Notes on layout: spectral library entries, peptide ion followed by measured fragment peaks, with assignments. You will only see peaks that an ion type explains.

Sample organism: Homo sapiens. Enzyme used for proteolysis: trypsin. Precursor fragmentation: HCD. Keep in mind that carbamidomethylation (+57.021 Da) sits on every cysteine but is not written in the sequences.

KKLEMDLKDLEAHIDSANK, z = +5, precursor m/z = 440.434
mz 240.170 intens 0.261 b2-NH3
mz 244.128 intens 0.274 y2-NH3
mz 261.155 intens 0.532 y2
mz 320.135 intens 0.074 internal-EAH-H2O
mz 332.191 intens 0.156 y3
mz 338.145 intens 0.160 internal-EAH
mz 353.254 intens 0.158 b3-NH3
mz 357.212 intens 0.175 internal-DLK
mz 358.160 intens 0.168 internal-DLE
mz 364.685 intens 0.288 b6-NH3(2+)
mz 366.177 intens 0.144 internal-HID
mz 384.188 intens 0.078 y7-NH3(2+)
mz 392.699 intens 0.347 y7(2+)
mz 419.223 intens 0.634 y4
mz 428.218 intens 0.284 y8(2+)
mz 472.239 intens 0.078 internal-DLKD
mz 482.295 intens 0.081 b4-NH3
mz 483.736 intens 0.255 y9-H2O(2+)
mz 484.227 intens 0.349 y9-NH3(2+)
mz 489.199 intens 0.251 internal-LEMD
mz 492.740 intens 0.086 y9(2+)
mz 516.238 intens 0.150 y5-H2O
mz 523.599 intens 0.161 y14(3+)
mz 534.250 intens 1.000 y5
mz 542.788 intens 0.147 b9-NH3(2+)
mz 606.796 intens 0.562 y11(2+)
mz 647.342 intens 0.448 y6
mz 663.853 intens 0.076 b11-NH3(2+)
mz 670.838 intens 0.236 y12(2+)
mz 707.885 intens 0.074 b12(2+)
mz 728.361 intens 0.309 b6-NH3
mz 745.389 intens 0.212 b6
mz 784.391 intens 0.236 y7
mz 841.439 intens 0.142 b7-NH3
mz 855.431 intens 0.183 y8
mz 984.477 intens 0.135 y9
Reliability: 0.99

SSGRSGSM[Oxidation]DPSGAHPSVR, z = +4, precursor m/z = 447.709
mz 101.072 intens 0.070 internal-GA-CO
mz 110.071 intens 0.734 Imm-H
mz 112.087 intens 0.054 Imm-R-NH3
mz 129.066 intens 0.179 internal-GA
mz 145.061 intens 0.040 internal-SG
mz 147.076 intens 0.225 a2
mz 157.060 intens 0.051 b2-H2O
mz 157.097 intens 0.107 internal-PS-CO
mz 158.092 intens 0.029 y1-NH3
mz 167.082 intens 0.057 internal-PS-H2O
mz 175.071 intens 0.106 b2
mz 175.119 intens 0.411 y1
mz 185.092 intens 0.163 internal-PS
mz 187.108 intens 0.038 internal-SV
mz 229.640 intens 0.128 y4(2+)
mz 242.114 intens 0.038 internal-PSG
mz 266.125 intens 0.041 internal-GAH
mz 298.170 intens 0.153 y5(2+)
mz 313.152 intens 0.070 internal-PSGA
mz 361.219 intens 0.138 y3
mz 362.199 intens 0.033 y7(2+)
mz 405.716 intens 0.175 y8(2+)
mz 441.248 intens 0.096 y4-NH3
mz 450.212 intens 0.081 internal-PSGAH
mz 454.241 intens 0.368 y9(2+)
mz 458.272 intens 1.000 y4
mz 504.256 intens 0.036 a6
mz 514.240 intens 0.034 b6-H2O
mz 532.247 intens 0.121 b6
mz 595.330 intens 0.181 y5
mz 601.270 intens 0.157 b7-H2O
mz 666.367 intens 0.073 y6
mz 723.389 intens 0.223 y7
mz 810.420 intens 0.286 y8
mz 907.469 intens 0.084 y9
Reliability: 0.99

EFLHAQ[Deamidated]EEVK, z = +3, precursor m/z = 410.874
mz 110.072 intens 0.525 Imm-H
mz 120.081 intens 0.991 Imm-F
mz 129.103 intens 0.506 y1-H2O
mz 130.087 intens 0.321 y1-NH3
mz 147.113 intens 0.575 y1
mz 173.093 intens 0.049 internal-AQ[Deamidated]-CO
mz 181.109 intens 0.046 internal-HA-CO
mz 201.088 intens 0.067 internal-AQ[Deamidated]
mz 201.124 intens 0.066 internal-EV-CO
mz 209.104 intens 0.216 internal-HA
mz 223.156 intens 0.147 internal-LH-CO
mz 228.172 intens 0.051 y2-H2O
mz 229.119 intens 0.022 internal-EV
mz 241.082 intens 0.076 internal-Q[Deamidated]E-H2O
mz 246.182 intens 0.603 y2
mz 249.125 intens 0.104 a2
mz 251.151 intens 0.597 internal-LH
mz 255.130 intens 0.039 b4-H2O(2+)
mz 259.092 intens 0.063 internal-Q[Deamidated]E
mz 259.112 intens 0.053 b2-H2O
mz 322.189 intens 0.104 internal-LHA
mz 338.146 intens 0.072 internal-HAQ[Deamidated]
mz 357.215 intens 0.190 y3-H2O
mz 358.161 intens 0.026 internal-EEV
mz 367.859 intens 0.025 y9(3+)
mz 375.225 intens 0.082 y3
mz 398.220 intens 0.052 internal-FLH
mz 421.208 intens 1.000 y7(2+)
mz 451.233 intens 0.066 internal-LHAQ[Deamidated]
mz 459.174 intens 0.063 internal-AQ[Deamidated]EE
mz 467.190 intens 0.051 internal-HAQ[Deamidated]E
mz 468.743 intens 0.101 y8-H2O(2+)
mz 477.750 intens 0.477 y8(2+)
mz 486.259 intens 0.150 y4-H2O
mz 504.269 intens 0.253 y4
mz 509.253 intens 0.335 b4-H2O
mz 551.286 intens 0.044 y9(2+)
mz 580.287 intens 0.273 b5-H2O
mz 615.298 intens 0.090 y5-H2O
mz 633.313 intens 0.161 y5
mz 704.349 intens 0.657 y6
mz 838.383 intens 0.074 b7-H2O
mz 841.409 intens 0.103 y7
mz 856.394 intens 0.022 b7
Reliability: 0.99